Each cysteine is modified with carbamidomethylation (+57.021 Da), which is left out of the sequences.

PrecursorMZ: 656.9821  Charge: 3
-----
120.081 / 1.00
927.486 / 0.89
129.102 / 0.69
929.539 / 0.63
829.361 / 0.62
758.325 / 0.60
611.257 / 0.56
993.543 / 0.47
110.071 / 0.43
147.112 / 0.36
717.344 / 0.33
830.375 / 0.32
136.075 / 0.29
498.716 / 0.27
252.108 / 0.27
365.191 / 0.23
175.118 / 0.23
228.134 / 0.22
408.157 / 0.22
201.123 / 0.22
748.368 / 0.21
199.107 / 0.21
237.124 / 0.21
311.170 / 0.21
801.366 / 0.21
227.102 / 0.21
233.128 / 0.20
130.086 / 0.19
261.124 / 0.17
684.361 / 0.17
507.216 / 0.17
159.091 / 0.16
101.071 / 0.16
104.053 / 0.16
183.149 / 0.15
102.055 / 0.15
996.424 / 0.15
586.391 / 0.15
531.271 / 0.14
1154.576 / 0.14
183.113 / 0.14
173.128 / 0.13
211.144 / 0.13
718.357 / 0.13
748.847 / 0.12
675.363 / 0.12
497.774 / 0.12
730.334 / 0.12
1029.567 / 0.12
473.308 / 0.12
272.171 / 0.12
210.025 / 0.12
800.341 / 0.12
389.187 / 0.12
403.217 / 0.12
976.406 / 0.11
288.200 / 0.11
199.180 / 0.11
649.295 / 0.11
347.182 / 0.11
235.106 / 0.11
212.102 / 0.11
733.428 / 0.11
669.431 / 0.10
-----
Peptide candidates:
1) HNIMDFAM(+15.99)PYM(+15.99)IQVVK: 0.99
Modifications: oxidation on M8 and oxidation on M11
Molecular formula: C88H137N21O24S3
Share of listed intensity explained: 56%
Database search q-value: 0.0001
From protein: Clathrin heavy chain (DPMN_010657, A0A9D4N2J7)
Protein positions: 891-906
Measured neutral mass: 1967.924 Da
Annotation: 147.112 y1 | 173.128 y3 2+ | 473.308 y4 | 586.391 y5 | 733.428 y6 | 993.543 y8 | 252.108 b2 | 365.191 b3 | 611.257 b5 | 758.325 b6 | 829.361 b7 | 976.406 b8 | 129.102 y1-H2O | 130.086 y1-NH3 | 669.431 y6-CH4SO | 929.539 y8-CH4SO | 347.182 b3-H2O | 730.334 a6 | 801.366 a7 | 389.187 int. M(+15.99)IQ | 408.157 int. M(+15.99)PY | 649.295 int. PYM(+15.99)IQ | 748.368 int. PYM(+15.99)IQV | 101.071 imm. Q | 104.053 imm. M | 110.071 imm. H | 120.081 imm. F | 136.075 imm. Y

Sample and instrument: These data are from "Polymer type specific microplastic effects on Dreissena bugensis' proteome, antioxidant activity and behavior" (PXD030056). Source species: Dreissena rostriformis bugensis. The sample: material: digestive gland. The peptides result from digestion with trypsin. Tandem mass spectra were obtained on Q Exactive HF-X.